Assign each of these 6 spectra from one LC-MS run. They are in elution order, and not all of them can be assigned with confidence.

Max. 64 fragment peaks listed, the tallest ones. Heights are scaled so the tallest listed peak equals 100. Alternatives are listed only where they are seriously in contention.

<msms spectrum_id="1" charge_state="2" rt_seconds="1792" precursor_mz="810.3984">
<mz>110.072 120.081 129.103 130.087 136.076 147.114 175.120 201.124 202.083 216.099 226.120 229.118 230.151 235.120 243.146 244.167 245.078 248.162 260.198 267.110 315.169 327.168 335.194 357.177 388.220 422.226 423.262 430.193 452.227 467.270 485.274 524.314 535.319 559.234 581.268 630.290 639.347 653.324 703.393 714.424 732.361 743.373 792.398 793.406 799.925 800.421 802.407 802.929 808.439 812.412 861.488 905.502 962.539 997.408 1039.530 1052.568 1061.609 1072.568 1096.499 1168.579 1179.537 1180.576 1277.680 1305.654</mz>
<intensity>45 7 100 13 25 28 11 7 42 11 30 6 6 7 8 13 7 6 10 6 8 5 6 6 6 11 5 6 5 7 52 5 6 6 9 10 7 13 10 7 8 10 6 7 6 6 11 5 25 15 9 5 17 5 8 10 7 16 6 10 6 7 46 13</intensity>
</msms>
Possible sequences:
1) NSLHEAESEVTYLK: 75%
Interpreted peaks: y1 147.11, y2 260.20, y3 423.26, y4 524.31, y9 1039.53, y10 1168.58, y11 1305.65, y11^2 653.32, b2 202.08, b3 315.17, b4 452.23, b5 581.27, b10 1096.50, y1-18 129.10, y1-17 130.09, b11-18 1179.54, imm(H) 110.07, imm(Y) 136.08

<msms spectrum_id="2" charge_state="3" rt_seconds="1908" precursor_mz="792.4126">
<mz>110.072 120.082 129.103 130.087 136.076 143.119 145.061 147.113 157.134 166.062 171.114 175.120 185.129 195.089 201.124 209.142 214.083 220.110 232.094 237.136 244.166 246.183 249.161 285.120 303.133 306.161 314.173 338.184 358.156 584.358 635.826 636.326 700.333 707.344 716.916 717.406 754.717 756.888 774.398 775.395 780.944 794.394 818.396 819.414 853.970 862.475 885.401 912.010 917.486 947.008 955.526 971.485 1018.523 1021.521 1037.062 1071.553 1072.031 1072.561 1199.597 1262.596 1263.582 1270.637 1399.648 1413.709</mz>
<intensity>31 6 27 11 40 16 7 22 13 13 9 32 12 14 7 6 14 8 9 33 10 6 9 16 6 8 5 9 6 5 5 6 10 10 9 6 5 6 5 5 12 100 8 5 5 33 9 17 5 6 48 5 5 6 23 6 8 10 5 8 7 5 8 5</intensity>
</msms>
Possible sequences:
1) SGSAYSVYQQHLANRP[+15.9949]VNVLR: 55%
2) SGSAYSVYQQH[+15.9949]LANRPVNVLR: 10%
The doubt is over which residue is modified.
Interpreted peaks for the leading candidate: y1 175.12, y10^2 584.36, y12^2 716.92, y13^2 780.94, y14^2 862.48, y15^2 912.01, y16^2 955.53, y17^2 1037.06, b2 145.06, b3 232.09, b4 303.13, y14-17^2 853.97, y16-17^2 947.01, b3-18 214.08, b4-18 285.12, imm(H) 110.07, imm(Y) 136.08

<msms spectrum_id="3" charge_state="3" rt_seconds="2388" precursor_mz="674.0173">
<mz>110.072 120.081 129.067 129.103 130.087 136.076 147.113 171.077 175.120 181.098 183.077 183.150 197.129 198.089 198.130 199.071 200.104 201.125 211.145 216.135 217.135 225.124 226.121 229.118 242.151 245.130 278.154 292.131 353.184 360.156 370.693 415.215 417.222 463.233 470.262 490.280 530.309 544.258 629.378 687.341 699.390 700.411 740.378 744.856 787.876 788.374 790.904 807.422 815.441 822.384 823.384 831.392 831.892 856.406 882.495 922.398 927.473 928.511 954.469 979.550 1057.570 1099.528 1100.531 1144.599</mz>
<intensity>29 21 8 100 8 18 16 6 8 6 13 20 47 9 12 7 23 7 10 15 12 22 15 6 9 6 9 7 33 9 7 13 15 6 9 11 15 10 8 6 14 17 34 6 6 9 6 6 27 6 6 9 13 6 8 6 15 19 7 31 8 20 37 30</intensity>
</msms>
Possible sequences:
1) IDPIYQFSKPITSHMNK via the M+1 peak: 70%
Interpreted peaks: y1 147.11, y8 927.47, y13^2 790.90, b2 229.12, y1-18 129.10, y1-17 130.09, a2 201.13, imm(H) 110.07, imm(F) 120.08, imm(Y) 136.08

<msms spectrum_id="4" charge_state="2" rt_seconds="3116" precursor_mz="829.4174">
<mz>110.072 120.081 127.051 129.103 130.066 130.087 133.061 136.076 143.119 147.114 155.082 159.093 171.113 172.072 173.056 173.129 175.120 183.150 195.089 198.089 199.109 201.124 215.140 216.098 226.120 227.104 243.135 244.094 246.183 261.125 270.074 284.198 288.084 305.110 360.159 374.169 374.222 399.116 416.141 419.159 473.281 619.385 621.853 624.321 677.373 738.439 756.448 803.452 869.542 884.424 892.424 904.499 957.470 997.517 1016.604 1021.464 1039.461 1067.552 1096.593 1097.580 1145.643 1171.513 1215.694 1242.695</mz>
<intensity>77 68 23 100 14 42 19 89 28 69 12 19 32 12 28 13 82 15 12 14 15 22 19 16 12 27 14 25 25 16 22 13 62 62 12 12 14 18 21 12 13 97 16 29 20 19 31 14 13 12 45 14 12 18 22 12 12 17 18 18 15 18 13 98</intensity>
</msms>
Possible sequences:
1) N[+0.9840]GDQPEFIHPYLVK: 45%
2) N[+0.9840]GDQPEFIHPYIVK: 45%
These differ only by I and L, which have the same mass.
Interpreted peaks for the leading candidate: y1 147.11, y2 246.18, y5 619.39, y6 756.45, y8 1016.60, y9 1145.64, y10 1242.70, y10^2 621.85, b2 173.06, b3 288.08, b4 416.14, b9 1039.46, y1-18 129.10, y1-17 130.09, y11-17^2 677.37, b3-18 270.07, b4-17 399.12, internal PE-28 199.11, internal DQ-28 216.10, internal QP 226.12, internal PE 227.10, internal DQ 244.09, internal PY 261.13, internal PYLV 473.28, internal PEFIH 624.32, imm(H) 110.07, imm(F) 120.08, imm(Y) 136.08

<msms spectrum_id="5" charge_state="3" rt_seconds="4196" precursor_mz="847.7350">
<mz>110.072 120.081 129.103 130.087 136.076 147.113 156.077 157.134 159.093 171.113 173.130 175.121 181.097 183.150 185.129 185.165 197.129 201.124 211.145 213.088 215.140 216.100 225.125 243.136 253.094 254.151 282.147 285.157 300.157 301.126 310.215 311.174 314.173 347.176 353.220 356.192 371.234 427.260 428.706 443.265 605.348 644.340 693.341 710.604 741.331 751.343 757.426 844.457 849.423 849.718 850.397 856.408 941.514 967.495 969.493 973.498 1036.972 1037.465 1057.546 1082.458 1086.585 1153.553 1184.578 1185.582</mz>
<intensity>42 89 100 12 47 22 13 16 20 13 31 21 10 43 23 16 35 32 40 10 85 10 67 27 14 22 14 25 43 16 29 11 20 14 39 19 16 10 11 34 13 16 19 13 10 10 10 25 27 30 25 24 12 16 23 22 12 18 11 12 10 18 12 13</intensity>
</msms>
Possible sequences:
1) LGNALMQDPSMSGMLESLSNPAQK + a sodium ion in place of a proton (+21.982 Da) (site open): 40%
Interpreted peaks: y1 147.11, y4 443.27, y6 644.34, y7 757.43, y8 844.46, y9 973.50, y10 1086.59, y19^2 1036.97, b2 171.11, b3 285.16, b4 356.19, y1-18 129.10, y1-17 130.09, y19^2+i 1037.47

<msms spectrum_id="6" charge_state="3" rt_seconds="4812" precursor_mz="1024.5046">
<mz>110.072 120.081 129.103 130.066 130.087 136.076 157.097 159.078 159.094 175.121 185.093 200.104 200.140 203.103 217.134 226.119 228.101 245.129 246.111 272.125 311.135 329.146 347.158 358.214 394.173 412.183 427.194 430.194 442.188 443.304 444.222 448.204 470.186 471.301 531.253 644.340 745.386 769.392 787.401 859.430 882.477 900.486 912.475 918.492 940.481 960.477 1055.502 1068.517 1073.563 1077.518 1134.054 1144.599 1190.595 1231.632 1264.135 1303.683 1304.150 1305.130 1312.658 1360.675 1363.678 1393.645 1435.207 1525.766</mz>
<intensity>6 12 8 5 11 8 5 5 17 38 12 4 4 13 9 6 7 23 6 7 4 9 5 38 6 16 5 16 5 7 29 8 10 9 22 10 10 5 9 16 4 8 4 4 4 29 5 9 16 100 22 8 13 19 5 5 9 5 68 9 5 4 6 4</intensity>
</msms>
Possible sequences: no confident match

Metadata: Enzyme used for proteolysis: trypsin. The peptide ions were fragmented by HCD.